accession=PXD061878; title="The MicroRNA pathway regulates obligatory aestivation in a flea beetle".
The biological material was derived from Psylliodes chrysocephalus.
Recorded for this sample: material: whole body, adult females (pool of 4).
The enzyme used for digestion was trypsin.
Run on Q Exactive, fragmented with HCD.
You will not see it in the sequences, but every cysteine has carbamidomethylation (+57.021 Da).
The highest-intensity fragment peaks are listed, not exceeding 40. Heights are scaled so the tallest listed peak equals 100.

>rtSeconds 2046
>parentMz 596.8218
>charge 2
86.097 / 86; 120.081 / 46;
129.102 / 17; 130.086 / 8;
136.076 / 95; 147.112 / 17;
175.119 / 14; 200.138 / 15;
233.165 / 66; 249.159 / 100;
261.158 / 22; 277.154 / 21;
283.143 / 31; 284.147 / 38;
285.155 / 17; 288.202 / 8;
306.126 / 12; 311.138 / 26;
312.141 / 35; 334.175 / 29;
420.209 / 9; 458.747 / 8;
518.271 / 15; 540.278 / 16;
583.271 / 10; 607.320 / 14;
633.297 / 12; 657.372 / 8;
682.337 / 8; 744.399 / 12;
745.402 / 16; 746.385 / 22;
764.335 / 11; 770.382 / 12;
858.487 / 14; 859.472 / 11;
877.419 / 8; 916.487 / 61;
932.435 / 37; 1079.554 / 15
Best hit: LYGLLDHAYK (high, 99%)
Mods: none; Theoretical neutral mass: 1191.6288 Da; Precursor mass error: +0.2 ppm; Explained intensity: 52%; From protein: Glucosidase II subunit alpha (PSYICH_LOCUS11686, A0A9P0D693); Residues: 198-207; Species: Psylliodes chrysocephalus; Measured neutral mass: 1191.629 Da; Order not shown by the fragments: H7-Y9
Fragment annotation: 147.112 y1 | 518.271 y4 | 633.297 y5 | 746.385 y6 | 859.472 y7 | 916.487 y8 | 458.747 y8^2 | 1079.554 y9 | 540.278 y9^2 | 277.154 b2 | 334.175 b3 | 129.102 y1-H2O | 130.086 y1-NH3 | 249.159 a2 | 86.097 Imm-L/I | 136.076 Imm-Y
Likely co-fragmented peptide: FISYVYSDAK, charge 2, m/z 596.80; its peaks: 261.158 b2 | 420.209 y4 | 583.271 y5 | 682.337 y6 | 932.435 y8